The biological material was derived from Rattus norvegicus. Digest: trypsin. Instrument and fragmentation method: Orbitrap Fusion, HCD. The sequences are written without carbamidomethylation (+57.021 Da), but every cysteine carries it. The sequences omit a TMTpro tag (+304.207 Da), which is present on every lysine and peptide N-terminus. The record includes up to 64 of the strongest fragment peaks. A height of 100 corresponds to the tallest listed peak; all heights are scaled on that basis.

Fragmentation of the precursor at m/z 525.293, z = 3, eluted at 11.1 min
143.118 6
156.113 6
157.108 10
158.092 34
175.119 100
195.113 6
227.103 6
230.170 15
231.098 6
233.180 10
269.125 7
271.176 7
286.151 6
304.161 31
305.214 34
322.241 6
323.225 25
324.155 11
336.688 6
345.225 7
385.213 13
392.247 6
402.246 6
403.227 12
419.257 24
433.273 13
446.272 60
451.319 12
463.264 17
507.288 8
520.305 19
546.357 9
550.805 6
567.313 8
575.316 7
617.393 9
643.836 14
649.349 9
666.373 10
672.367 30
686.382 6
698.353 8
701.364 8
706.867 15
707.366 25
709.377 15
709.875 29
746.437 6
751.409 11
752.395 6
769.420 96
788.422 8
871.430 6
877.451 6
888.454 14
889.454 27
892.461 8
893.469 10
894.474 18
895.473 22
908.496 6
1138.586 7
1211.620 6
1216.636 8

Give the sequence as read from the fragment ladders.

The precursor's neutral mass is 1572.857 Da, given m/z 525.293 and charge 3+.

y ladder as read from the C-terminus, with water plus a proton (19.018) as the base:
y1 175.119: +156.101 = R
y3 345.225: +170.106 = maybe A + V, or G + L/I; order not shown
y4 446.272: +101.047 = T
y5 575.316: +129.044 = E
y6 672.367: +97.051 = P
y7 769.420: +97.053 = P
Between the last y ion and the whole peptide (MH+): 804.44 = an open gap

b ladder (N-terminus first), start = proton (1.007):
b1 419.257: +418.250 = N with the terminal +304.21
b2 520.305: +101.048 = T
b3 649.349: +129.044 = E

Given the precursor mass, the b ion at 649.349 and the y ion at 769.420 break bonds that are 156.10 apart: R

Sequence with mass gaps: NTERPPET[170.106 Da]R.

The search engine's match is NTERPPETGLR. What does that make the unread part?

- GL: calculated 170.106, observed 170.106
Total: 1572.854 Da calculated, 1572.857 Da from the precursor.

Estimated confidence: secure
Marked peaks:
157.108	y1-H2O
158.092	y1-NH3
175.119	y1
195.113	internal PP
227.103	internal PE
231.098	internal TE
271.176	y2-NH3
286.151	internal ER
305.214	cleaved tag
324.155	internal PPE
336.688	y6^2+
345.225	y3
385.213	y7^2+
403.227	b4^2+
419.257	b1
446.272	y4
463.264	y8^2+
520.305	b2
575.316	y5
643.836	b9^2+
649.349	b3
672.367	y6
751.409	y7-H2O
752.395	y7-NH3
769.420	y7
788.422	b4-NH3
908.496	y8-NH3
1138.586	y10-NH3